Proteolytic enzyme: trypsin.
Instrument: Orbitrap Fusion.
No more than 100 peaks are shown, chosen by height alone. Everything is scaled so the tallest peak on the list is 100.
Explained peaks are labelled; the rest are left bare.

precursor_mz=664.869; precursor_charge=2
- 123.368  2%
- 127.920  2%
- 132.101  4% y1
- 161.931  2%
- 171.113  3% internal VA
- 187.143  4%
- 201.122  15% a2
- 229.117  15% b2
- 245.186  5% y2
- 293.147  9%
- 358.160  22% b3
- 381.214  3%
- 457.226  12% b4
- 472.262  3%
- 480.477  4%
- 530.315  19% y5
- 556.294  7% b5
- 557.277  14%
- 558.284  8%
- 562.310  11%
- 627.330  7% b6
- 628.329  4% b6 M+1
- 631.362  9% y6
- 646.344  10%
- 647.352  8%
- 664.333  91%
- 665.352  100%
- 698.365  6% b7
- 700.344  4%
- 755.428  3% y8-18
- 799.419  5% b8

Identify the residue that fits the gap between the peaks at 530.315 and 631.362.
The step is 101.047; threonine (T) has residue mass 101.048 and matches it.

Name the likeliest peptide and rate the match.
DLEVVAATPTSLL (confident, 99%)

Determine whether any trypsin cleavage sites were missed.
None were missed.

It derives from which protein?
Fibronectin (FN1, P02751), residues 1544 to 1556.